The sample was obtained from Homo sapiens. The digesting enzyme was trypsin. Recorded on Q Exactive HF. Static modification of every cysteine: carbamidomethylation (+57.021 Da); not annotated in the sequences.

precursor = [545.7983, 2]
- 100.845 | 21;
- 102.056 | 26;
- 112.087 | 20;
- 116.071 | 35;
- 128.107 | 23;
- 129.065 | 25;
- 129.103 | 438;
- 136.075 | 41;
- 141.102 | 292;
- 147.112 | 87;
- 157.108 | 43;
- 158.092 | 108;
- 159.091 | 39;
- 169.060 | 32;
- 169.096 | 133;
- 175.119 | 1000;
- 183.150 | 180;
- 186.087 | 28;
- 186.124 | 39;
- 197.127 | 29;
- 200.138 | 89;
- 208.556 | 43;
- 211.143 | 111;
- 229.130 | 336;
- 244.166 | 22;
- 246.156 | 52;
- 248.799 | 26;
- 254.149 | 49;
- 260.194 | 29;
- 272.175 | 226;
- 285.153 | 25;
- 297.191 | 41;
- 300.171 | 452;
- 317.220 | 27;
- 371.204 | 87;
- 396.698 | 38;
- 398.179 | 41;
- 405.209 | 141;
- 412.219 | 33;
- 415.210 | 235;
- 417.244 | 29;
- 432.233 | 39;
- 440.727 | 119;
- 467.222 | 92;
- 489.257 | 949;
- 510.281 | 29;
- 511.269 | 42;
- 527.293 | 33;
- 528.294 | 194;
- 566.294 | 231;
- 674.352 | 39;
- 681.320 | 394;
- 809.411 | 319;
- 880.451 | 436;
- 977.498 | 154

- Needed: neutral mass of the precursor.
  1089.582 Da, the result of (m/z minus 1.00728) times 2.

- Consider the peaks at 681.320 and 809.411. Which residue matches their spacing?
  It works out to 128.091, which fits lysine (K) (residue mass 128.095).

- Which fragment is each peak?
  175.12 [y1] | 467.22 [y3] | 566.29 [y4] | 681.32 [y5] | 809.41 [y6] | 405.21 [y6²⁺] | 880.45 [y7] | 440.73 [y7²⁺] | 977.50 [y8] | 489.26 [y8²⁺] | 211.14 [b2] | 157.11 [y1-H2O] | 158.09 [y1-NH3] | 396.70 [y6-NH3²⁺] | 197.13 [b4-NH3²⁺] | 254.15 [b5-H2O²⁺] | 183.15 [a2] | 141.10 [internal PA-CO] | 169.10 [internal PA] | 200.14 [internal AK] | 297.19 [internal PAK] | 412.22 [internal PAKD] | 674.35 [internal PAKDVY] | 102.06 [immonium E] | 112.09 [immonium R-NH3] | 136.08 [immonium Y]

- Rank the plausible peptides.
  {"LPAKDVYER": 0.99}

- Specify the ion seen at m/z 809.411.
  At m/z 809.411 the ion is y6, which denotes the last 6 residues (KDVYER), charge 1+.

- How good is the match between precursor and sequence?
  +0.2 ppm, based on a calculated m/z of 545.7982.

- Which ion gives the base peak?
  The peak at m/z 175.119 comes from y1, that is, the last residue (R), charge 1+.